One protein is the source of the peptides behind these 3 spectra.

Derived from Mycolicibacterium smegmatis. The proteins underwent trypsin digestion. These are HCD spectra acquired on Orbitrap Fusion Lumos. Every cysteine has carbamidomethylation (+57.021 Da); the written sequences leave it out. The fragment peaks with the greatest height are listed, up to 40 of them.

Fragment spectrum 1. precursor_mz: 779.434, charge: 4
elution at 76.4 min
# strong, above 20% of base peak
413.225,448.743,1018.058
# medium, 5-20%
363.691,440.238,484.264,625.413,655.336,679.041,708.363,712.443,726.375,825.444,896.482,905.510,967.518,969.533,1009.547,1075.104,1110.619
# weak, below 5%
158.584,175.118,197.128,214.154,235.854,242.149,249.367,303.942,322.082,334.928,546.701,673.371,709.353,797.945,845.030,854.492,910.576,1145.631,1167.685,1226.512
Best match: QLAAAAEAVAALPETIQEAVQEVVSPPKKR [99%]
Annotation: 1018.058 y18²⁺, 726.375 b8, 679.041 y18³⁺, 625.413 y5, 967.518 b11, 712.443 y6, 825.444 b9, 655.336 b7, 969.533 y17²⁺, 1009.547 y18-NH3²⁺, 708.363 b8-H2O, 896.482 b10, 1145.631 y21²⁺, 1167.685 y10, 910.576 y8, 709.353 b8-NH3, 797.945 y14²⁺, 175.118 y1, 242.149 b2, 854.492 y15²⁺, 214.154 a2

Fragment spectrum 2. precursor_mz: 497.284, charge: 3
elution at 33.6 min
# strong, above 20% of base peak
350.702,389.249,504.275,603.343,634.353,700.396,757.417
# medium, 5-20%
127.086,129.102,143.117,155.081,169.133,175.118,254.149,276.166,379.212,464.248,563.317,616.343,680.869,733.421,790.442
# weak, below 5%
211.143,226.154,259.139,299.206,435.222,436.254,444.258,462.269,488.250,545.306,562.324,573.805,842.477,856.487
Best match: GLKYTAVGPVDITR [99%]
Annotation: 504.275 y4, 757.417 y7, 350.702 y6²⁺, 603.343 y5, 700.396 y6, 634.353 b6, 389.249 y3, 155.081 int GP, 379.212 y7²⁺, 790.442 b8, 127.086 int GP-CO, 733.421 b7, 616.343 b6-H2O, 563.317 b5, 175.118 y1, 143.117 a2, 464.248 int KYTA, 276.166 y2, 254.149 int VGP, 856.487 y8, 545.306 b5-H2O, 259.139 y2-NH3, 435.222 int YTAV, 462.269 b4, 299.206 b3

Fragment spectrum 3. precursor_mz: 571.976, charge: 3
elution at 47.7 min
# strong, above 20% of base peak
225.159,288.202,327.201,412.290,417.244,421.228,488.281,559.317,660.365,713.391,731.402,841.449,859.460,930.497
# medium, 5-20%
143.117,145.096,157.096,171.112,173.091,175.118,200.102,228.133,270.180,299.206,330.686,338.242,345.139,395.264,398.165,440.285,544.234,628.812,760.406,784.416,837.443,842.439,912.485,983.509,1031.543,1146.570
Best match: GVLGIGADTAQATAAELR [99%]
Annotation: 660.365 y6, 731.402 y7, 559.317 y5, 488.281 y4, 859.460 y8, 327.201 b4, 288.202 y2, 412.290 a5, 930.497 y9, 713.391 y7-H2O, 417.244 y3, 841.449 y8-H2O, 421.228 y8-H2O²⁺, 440.285 b5, 270.180 b3, 157.096 b2, 842.439 y8-NH3, 299.206 a4, 345.139 int GADT, 175.118 y1, 171.112 int LG, 173.091 int TA, 145.096 int TA-CO, 1146.570 y11, 1031.543 y10, 228.133 int GIG, 143.117 int LG-CO, 628.812 y13-H2O²⁺, 912.485 y9-H2O, 200.102 int AQ, 330.686 y6²⁺, 784.416 b9, 837.443 b10-H2O, 983.509 b11

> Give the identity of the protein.
Cell wall synthesis protein CwsA (cwsA, A0QNF5).

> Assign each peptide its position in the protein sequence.
GLKYTAVGPVDITR (18-31), GVLGIGADTAQATAAELR (32-49), QLAAAAEAVAALPETIQEAVQEVVSPPKKR (60-89).

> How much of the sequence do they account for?
The coverage comes to 62 of 136 residues, or 46%.